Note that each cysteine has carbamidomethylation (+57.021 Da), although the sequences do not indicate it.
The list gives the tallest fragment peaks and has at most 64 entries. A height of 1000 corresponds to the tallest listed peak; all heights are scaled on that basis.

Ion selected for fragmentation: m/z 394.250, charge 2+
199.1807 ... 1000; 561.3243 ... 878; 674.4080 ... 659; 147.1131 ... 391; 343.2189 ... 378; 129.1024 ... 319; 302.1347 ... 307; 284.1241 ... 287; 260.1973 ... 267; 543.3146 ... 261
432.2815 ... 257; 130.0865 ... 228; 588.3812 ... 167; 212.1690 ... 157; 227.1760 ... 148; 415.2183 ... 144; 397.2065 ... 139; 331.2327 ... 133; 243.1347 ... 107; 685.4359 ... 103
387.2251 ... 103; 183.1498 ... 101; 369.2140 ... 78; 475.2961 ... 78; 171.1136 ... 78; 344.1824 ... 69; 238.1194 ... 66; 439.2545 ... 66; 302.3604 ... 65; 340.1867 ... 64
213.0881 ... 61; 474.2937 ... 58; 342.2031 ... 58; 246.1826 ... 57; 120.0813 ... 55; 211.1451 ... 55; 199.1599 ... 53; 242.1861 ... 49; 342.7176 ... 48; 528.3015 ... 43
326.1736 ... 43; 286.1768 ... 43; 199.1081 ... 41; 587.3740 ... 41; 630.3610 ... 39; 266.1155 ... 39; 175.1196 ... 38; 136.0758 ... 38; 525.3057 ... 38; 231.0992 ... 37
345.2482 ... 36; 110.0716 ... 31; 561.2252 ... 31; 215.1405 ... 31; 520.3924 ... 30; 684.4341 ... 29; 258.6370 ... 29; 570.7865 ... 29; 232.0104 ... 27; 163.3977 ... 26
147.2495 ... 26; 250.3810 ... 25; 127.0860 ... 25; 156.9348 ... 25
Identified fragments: 129.1024 y1-H2O, 130.0865 y1-NH3, 147.1131 y1, 199.1807 a2, 213.0881 internal ET-H2O, 215.1405 internal IE-CO, 227.1760 b2, 231.0992 internal ET, 242.1861 y2-H2O, 243.1347 internal IE, 260.1973 y2, 284.1241 internal ETA-H2O, 286.1768 internal TAI, 302.1347 internal ETA, 326.1736 internal IET-H2O, 331.2327 y3, 344.1824 internal IET, 415.2183 internal IETA, 432.2815 y4, 439.2545 b4-H2O, 528.3015 b5, 543.3146 y5-H2O, 561.3243 y5, 674.4080 y6
Best match: IIETAIK (99%)
Matched intensity: 69%; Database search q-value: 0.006
Looks chimeric with: TPIEVVK (2+), giving 199.1081 b2, 246.1826 y2, 345.2482 y3, 474.2937 y4, 587.3740 y5, 684.4341 y6

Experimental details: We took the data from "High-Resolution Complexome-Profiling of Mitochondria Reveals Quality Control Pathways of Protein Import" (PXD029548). Organism(s): Saccharomyces cerevisiae. Complexome profiling of yeast mitochondria: digitonin-solubilised mitochondrial protein assemblies were separated by blue native gel electrophoresis, the gel lane was cryo-sliced into 0.3 mm slices and each slice was analysed by quantitative LC-MS to build abundance-mass profiles for the mitochondrial proteome. The profiles were used to find assemblies and quality-control factors at the protein import gate. Recorded for this sample: material: isolated mitochondria; extract: digitonin-solubilised protein complexes, blue native gel slice; fraction: gel slice 113. Protein cleavage by trypsin. What were the spectra measured on? Orbitrap Exploris 480.